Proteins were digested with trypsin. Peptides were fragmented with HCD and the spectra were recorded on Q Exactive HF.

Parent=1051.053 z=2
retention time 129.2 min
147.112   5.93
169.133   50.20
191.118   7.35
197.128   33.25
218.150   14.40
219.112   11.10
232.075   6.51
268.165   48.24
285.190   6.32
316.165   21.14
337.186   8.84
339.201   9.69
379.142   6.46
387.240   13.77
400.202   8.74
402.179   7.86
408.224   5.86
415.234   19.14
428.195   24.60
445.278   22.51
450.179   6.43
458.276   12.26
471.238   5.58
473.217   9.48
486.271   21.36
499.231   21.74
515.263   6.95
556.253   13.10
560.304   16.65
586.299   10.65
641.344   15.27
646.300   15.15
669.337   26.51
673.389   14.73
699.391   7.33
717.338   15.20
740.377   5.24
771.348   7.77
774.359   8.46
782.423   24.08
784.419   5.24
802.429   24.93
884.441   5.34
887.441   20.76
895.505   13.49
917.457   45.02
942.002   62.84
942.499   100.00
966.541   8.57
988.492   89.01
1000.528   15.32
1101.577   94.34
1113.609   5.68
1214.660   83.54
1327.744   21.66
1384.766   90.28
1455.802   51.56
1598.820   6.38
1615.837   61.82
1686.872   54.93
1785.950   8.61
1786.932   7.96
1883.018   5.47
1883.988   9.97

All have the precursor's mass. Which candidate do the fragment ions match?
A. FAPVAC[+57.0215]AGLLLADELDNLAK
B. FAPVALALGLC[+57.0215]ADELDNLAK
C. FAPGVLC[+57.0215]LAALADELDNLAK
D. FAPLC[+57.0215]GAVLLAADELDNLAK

Candidate A, FAPVAC[+57.0215]AGLLLADELDNLAK. Ion types: b and y; matched: 27 for A, 19 for B, 17 for C and 19 for D.

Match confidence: 99%
Peak labels:
ion	m/z
y1	147.112
y2	218.150
y4	445.278
y5	560.304
y6	673.389
y7	802.429
y8	917.457
y9	988.492
y10	1101.577
y11	1214.660
y12	1327.744
y13	1384.766
y14	1455.802
y15	1615.837
y16	1686.872
y17	1785.950
y18++	942.002
b2	219.112
b3	316.165
b4	415.234
b5	486.271
b6	646.300
b7	717.338
b8	774.359
b9	887.441
b10	1000.528
b11	1113.609
y7-H2O	784.419
y15-NH3	1598.820
a2	191.118
a4	387.240
a5	458.276
internal PV-CO	169.133
internal PV	197.128
internal AC[+57.0215]	232.075
internal APV	268.165
internal APVA	339.201
internal VAC[+57.0215]A	402.179
internal PVAC[+57.0215]	428.195
internal PVAC[+57.0215]A	499.231
internal PVAC[+57.0215]AG	556.253
y18++ isotope	942.499